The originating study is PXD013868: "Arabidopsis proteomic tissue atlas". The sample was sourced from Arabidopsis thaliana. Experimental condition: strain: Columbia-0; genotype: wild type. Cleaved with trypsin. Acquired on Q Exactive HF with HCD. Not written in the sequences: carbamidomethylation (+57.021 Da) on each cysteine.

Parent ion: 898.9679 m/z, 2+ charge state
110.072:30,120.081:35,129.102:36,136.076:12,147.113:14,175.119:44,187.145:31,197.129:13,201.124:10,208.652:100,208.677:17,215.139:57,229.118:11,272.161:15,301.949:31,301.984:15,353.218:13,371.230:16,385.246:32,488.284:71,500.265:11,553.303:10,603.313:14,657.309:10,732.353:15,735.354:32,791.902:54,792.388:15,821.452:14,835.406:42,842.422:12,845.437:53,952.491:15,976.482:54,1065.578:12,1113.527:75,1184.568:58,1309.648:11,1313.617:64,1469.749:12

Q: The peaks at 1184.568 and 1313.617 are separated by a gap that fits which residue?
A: The gap is 129.049, which matches glutamate (E), residue mass 129.043.

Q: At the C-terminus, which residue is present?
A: Arginine, written R.

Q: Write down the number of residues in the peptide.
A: The peptide is 16 residues long.

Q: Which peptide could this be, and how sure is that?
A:
- ITIGVEAHMLEDALER (0.99)

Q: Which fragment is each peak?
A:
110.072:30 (immonium H),120.081:35 (unknown),129.102:36 (unknown),136.076:12 (unknown),147.113:14 (unknown),175.119:44 (y1),187.145:31 (a2),197.129:13 (b2-H2O),201.124:10 (int VE-CO),208.652:100 (unknown),208.677:17 (unknown),215.139:57 (b2),229.118:11 (int VE),272.161:15 (int TIG),301.949:31 (unknown),301.984:15 (unknown),353.218:13 (unknown),371.230:16 (int TIGV),385.246:32 (b4),488.284:71 (y4),500.265:11 (unknown),553.303:10 (unknown),603.313:14 (y5),657.309:10 (y11(2+)),732.353:15 (y6),735.354:32 (y13(2+)),791.902:54 (y14(2+)),792.388:15 (unknown),821.452:14 (b8),835.406:42 (unknown),842.422:12 (y15(2+)),845.437:53 (y7),952.491:15 (b9),976.482:54 (y8),1065.578:12 (b10),1113.527:75 (y9),1184.568:58 (y10),1309.648:11 (b12),1313.617:64 (y11),1469.749:12 (unknown)

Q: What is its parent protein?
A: S-alkyl-thiohydroximate lyase SUR1 (SUR1, Q9SIV0), residues 416 to 431; the same sequence is also encoded elsewhere (other genes: 2).